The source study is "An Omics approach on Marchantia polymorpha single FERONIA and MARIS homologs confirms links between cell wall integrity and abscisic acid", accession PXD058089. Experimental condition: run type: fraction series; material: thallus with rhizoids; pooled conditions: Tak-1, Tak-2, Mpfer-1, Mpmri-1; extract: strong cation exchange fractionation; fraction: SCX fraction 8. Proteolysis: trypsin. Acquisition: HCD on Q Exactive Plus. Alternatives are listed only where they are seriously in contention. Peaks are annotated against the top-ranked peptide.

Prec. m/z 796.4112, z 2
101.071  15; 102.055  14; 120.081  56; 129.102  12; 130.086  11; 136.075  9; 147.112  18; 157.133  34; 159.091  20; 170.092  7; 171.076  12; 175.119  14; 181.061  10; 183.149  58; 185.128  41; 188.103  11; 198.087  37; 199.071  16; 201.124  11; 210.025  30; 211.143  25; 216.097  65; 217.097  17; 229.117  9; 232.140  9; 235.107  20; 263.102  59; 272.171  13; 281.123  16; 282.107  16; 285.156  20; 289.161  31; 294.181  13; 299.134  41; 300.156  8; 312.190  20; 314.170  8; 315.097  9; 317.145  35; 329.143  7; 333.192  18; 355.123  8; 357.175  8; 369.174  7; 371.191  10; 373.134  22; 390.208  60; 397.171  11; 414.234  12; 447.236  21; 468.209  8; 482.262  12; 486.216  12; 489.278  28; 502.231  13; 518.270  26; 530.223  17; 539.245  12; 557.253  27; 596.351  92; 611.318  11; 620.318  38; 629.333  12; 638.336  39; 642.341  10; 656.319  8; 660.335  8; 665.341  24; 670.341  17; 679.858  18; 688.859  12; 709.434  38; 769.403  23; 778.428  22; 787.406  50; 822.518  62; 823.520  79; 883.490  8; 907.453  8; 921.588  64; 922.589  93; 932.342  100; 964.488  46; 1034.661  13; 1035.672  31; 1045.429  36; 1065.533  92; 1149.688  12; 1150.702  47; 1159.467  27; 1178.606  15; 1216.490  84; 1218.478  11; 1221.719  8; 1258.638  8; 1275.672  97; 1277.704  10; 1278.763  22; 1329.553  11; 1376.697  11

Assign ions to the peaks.
147.112 → y(1)
333.192 → y(2)
447.236 → y(3)
518.270 → y(4)
665.341 → y(5)
778.428 → y(6)
907.453 → y(7)
964.488 → y(8)
1065.533 → y(9)
1178.606 → y(10)
1275.672 → y(11)
638.336 → y(11)²⁺
1376.697 → y(12)
688.859 → y(12)²⁺
216.097 → b(2)
317.145 → b(3)
129.102 → y(1)-H2O
130.086 → y(1)-NH3
1258.638 → y(11)-NH3
629.333 → y(11)-H2O²⁺
679.858 → y(12)-H2O²⁺
198.087 → b(2)-H2O
199.071 → b(2)-NH3
299.134 → b(3)-H2O
397.171 → b(4)-NH3
101.071 → a(1)
188.103 → a(2)
787.406 → precursor-H2O²⁺
294.181 → TPI-H2O internal
300.156 → GEL internal
312.190 → TPI internal
102.055 → Imm-E
120.081 → Imm-F
159.091 → Imm-W

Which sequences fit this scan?
QSTPITGELFANWK, 99%
Probably mixed in: ALEGADIVIIPAGVPR (2+, m/z 795.96): y(1) 175.119, b(2) 185.128, y(2) 272.171, b(3) 314.170, b(4) 371.191, b(6) 557.253, y(6) 596.351, b(7) 670.341, y(7) 709.434, b(8) 769.403, y(8) 822.518, y(9) 921.588, y(11) 1149.688